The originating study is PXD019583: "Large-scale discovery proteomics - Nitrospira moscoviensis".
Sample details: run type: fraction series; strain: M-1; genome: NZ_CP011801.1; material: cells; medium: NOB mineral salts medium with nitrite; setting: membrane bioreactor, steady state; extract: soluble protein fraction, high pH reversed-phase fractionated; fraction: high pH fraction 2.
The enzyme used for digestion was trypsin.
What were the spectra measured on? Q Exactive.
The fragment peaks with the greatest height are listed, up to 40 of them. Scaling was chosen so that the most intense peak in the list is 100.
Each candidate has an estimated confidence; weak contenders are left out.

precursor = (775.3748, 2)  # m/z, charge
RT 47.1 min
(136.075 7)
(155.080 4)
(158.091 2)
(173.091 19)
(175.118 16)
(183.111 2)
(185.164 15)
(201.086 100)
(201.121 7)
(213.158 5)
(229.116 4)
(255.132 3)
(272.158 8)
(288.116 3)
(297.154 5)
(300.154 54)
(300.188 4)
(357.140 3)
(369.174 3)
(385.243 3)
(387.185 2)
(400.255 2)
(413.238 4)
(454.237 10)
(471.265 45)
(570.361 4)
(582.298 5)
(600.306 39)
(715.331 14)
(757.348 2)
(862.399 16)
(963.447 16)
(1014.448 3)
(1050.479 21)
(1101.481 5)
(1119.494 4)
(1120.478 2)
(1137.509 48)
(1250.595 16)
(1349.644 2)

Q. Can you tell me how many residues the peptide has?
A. The peptide is 14 residues long.

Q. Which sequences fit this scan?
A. AEVISSTFDEPAQR, near certain

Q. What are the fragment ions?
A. b2 201.086, b3 300.154, y10 1137.509, y4 471.265, y5 600.306, y9 1050.479, a2 173.091, y11 1250.595, y7 862.399, y1 175.118, y8 963.447, internal-VI-CO 185.164, y6 715.331, y4-NH3 454.237, a3 272.158, internal-IS 201.121, internal-VI 213.158, internal-PAQ 297.154, y5-H2O 582.298, y10-H2O 1119.494, internal-VIS 300.188, internal-EV 229.116, b4 413.238, a4 385.243, y10-NH3 1120.478, y1-NH3 158.091, internal-IS-H2O 183.111

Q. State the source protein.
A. Transcription termination factor Rho (rho, A0A0K2G8R5), residues 230 to 243.

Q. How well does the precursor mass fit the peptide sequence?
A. Theory gives m/z 775.3783; the error is then -4.5 ppm.

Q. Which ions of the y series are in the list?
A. y1, y4, y5, y6, y7, y8, y9, y10 and y11.